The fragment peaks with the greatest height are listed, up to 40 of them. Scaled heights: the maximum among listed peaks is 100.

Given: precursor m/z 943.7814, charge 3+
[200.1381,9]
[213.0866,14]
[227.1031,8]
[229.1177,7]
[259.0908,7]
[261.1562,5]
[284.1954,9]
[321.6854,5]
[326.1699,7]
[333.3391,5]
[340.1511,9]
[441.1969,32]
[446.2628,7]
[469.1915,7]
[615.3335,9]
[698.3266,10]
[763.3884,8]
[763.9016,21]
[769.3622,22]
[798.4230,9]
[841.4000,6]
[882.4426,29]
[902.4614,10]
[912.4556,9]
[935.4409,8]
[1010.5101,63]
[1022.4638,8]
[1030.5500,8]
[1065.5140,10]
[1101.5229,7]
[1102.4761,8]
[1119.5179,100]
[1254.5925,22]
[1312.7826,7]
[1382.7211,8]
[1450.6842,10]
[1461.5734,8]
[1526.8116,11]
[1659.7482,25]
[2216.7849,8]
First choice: SVIHSC[Propionamide]ALQPDLDM[Oxidation]LPSGDSTEIGEK
Match probability: 35%
Also possible: something unlisted (65%)
Fragment assignments: int PD at 213.09, int DL at 229.12, int PDL at 326.17, int PDLD at 441.20, y4 at 446.26, b6 at 698.33, y7 at 763.39, b7 at 769.36, b8 at 882.44, y9 at 935.44, b9 at 1010.51, y10 at 1022.46, y11-H2O at 1101.52, y11-NH3 at 1102.48, y11 at 1119.52, b13 at 1450.68

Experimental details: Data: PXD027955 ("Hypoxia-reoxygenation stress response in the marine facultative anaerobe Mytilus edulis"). This sample is of Mytilus edulis origin. Experimental condition: material: digestive gland mitochondria; extract: phosphoprotein enrichment; treatment: normoxic control. Digestion was done with trypsin. What were the spectra measured on? Q Exactive.